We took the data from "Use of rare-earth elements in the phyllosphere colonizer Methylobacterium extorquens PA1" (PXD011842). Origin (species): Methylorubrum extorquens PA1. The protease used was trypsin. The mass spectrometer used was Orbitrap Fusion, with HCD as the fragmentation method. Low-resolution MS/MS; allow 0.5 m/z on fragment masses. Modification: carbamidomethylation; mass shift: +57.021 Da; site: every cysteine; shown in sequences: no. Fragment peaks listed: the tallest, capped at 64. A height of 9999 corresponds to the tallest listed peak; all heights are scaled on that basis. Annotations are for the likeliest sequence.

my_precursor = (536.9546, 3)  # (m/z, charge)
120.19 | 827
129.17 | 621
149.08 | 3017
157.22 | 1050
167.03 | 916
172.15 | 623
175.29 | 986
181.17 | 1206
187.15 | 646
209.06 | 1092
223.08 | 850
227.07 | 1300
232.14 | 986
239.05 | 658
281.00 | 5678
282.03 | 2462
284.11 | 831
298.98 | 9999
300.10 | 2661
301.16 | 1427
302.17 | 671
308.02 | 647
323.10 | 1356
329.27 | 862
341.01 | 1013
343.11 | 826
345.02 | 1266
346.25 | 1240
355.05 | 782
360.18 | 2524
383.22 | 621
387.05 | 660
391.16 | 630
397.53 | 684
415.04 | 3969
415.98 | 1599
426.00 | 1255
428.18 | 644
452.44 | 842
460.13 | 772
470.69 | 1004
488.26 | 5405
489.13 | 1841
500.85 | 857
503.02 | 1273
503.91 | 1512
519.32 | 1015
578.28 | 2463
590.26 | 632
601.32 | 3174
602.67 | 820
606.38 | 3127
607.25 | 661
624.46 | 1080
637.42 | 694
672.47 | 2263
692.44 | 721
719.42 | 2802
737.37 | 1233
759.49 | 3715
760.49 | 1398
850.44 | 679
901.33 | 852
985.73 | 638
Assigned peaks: y4 488.26; y7 759.49; y5 601.32; y3 360.18; y6 672.47; y4 M+1 489.13; y7 M+1 760.49; b4-H2O 323.10; b2 227.07; b8++ 426.00; b7 737.37; b2-H2O 209.06; b4 341.01; y2 232.14; b3 284.11; b8 850.44
Putative peptide: EPGGPWLLSAIQQGR (near certain, 99%)
Calculated mass: 1607.8420 Da
Precursor error: -0.0 ppm
Explained intensity: 30%
Residues the ladder does not order: E1-P2, P5-L7, G14-R15